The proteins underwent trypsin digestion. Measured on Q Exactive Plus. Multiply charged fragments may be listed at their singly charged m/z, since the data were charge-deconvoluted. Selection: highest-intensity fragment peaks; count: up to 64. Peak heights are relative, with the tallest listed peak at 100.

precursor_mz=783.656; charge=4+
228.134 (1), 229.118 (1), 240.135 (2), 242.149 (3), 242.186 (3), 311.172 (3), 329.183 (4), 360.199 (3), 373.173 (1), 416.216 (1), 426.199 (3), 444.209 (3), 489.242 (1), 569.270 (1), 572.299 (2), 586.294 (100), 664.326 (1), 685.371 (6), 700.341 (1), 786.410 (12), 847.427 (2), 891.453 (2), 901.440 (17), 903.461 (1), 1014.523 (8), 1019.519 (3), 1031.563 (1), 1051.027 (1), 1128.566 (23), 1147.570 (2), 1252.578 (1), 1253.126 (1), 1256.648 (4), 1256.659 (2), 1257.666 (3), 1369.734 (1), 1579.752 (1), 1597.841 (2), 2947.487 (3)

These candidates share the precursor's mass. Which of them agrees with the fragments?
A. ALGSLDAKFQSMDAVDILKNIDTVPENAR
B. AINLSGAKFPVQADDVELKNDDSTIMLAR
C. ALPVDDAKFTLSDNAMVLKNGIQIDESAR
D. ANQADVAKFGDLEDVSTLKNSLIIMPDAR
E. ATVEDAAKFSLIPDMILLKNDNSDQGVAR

Option A.

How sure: 98%
Matched peaks: 360.199 (y3), 489.242 (y4), 586.294 (y5), 685.371 (y6), 786.410 (y7), 901.440 (y8), 1014.523 (y9), 1128.566 (y10), 1256.659 (y11), 1369.734 (y12), 1597.841 (y14), 1051.027 (y19(2+)), 2947.487 (y27), 242.149 (b3), 329.183 (b4), 1031.563 (b10), 569.270 (y5-17), 311.172 (b4-18), 228.134 (NI internal), 229.118 (LD internal), 242.186 (LK internal), 373.173 (GSLD internal), 444.209 (NIDT internal)